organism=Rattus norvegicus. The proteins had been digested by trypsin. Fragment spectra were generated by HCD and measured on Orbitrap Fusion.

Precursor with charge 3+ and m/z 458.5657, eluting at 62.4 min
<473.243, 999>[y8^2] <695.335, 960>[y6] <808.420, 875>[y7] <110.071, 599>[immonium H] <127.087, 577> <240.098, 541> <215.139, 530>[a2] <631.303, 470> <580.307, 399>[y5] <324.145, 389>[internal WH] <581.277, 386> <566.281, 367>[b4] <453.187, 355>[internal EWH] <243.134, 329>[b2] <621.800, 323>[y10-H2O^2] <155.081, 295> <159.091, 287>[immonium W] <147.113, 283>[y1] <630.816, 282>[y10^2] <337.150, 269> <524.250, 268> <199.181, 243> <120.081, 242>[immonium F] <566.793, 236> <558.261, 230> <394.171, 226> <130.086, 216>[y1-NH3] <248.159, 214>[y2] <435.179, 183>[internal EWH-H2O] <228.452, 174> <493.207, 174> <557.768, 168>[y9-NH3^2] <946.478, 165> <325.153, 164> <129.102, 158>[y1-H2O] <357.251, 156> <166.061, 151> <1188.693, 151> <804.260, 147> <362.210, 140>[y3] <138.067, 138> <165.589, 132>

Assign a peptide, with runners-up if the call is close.
  IEWHLN[Deamidated]AFNTK (confident)

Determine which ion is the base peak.
m/z 473.243 is identified as y8^2, representing the last 8 residues (HLNAFNTK), charge 2+.

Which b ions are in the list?
b2 and b4.

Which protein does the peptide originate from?
Collagen alpha-1(XIV) chain (Col14a1, A6HRH1), residues 209 to 219 (shared; other genes: 1).